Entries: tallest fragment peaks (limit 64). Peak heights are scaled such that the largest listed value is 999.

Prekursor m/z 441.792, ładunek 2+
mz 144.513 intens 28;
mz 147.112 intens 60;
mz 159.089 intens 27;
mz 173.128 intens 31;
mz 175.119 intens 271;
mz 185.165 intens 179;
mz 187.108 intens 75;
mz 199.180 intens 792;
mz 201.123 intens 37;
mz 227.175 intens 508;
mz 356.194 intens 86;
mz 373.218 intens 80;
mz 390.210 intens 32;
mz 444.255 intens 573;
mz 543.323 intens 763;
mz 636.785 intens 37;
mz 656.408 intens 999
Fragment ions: 175.119: y1+ +R; 373.218: y3+ +PT; 444.255: y4+ +A; 543.323: y5+ +V; 656.408: y6+ +I; 227.175: b2+ +LL; 356.194: y3-NH3+; 199.180: a2+
Putative peptide: LLIVAPTR
Confidence: almost certain
Molecular formula: C41H75N11O10; Calculated monoisotopic mass: 881.5698 Da; Share of listed intensity explained: 89%; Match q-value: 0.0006; Source protein: ATP-dependent RNA helicase glh-4 (glh-4, O76743)

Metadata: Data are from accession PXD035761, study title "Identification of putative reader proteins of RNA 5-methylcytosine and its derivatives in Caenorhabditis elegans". Organism of origin: Caenorhabditis elegans. Sample details: material: whole worm lysate, RNA bait pulldown; time: gravid adult; medium: NGM plates with E. coli HB101. For digestion, trypsin was used. The mass spectrometer was Q Exactive. Processing: isotope clusters collapsed and converted to charge 1; other peaks left as measured.